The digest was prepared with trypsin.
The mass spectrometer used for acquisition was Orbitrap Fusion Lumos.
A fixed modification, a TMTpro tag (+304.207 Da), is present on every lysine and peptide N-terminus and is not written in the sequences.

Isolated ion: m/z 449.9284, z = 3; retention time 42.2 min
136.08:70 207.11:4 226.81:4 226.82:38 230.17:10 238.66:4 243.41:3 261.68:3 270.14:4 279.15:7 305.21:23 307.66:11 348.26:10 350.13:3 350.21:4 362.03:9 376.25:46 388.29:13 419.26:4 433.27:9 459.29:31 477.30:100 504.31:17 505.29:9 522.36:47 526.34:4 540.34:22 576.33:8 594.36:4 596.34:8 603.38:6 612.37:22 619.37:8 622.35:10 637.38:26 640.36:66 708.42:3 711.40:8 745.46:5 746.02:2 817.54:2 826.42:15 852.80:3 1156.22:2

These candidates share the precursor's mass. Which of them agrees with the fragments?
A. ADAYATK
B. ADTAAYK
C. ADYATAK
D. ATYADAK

D, sequence ATYADAK. Count the b and y ions that match: 1 for A, 1 for B, 4 for C and 9 for D.

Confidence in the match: 95%
Fragment ions: 477.30 b2, 136.08 imm Y, 640.36 b3, 522.36 y2, 376.25 b1, 459.29 b2-H2O, 637.38 y3, 305.21 whole tag, 612.37 a3, 826.42 b5, 622.35 b3-H2O, 348.26 a1, 619.37 y3-H2O, 711.40 b4, 261.68 y2++, 708.42 y4, 350.13 int(YAD)